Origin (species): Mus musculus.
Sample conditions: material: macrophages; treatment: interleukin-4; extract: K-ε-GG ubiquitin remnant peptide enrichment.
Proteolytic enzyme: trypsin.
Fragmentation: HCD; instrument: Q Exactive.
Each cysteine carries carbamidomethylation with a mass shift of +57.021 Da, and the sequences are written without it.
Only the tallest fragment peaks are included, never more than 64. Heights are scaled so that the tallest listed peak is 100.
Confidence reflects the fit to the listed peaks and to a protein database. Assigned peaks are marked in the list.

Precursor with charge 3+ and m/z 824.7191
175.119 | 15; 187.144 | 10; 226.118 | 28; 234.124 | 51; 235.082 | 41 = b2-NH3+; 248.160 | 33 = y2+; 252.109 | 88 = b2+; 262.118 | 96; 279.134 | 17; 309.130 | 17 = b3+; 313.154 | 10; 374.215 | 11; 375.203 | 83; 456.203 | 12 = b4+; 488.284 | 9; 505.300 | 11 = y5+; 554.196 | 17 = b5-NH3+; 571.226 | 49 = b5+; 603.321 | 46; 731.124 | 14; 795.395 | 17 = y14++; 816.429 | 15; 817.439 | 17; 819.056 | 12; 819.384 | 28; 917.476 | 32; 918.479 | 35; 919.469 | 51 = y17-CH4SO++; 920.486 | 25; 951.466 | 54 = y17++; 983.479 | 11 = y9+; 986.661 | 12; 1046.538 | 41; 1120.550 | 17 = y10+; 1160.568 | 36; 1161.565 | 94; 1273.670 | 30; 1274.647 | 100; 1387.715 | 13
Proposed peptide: NHGFDPQSPLCVHIM[Oxidation]MSGTVTK (weak) / NHGFDPQSPLCVHIMM[Oxidation]SGTVTK (weak)
The doubt is over which residue is modified.
Measured neutral mass: 2471.135 Da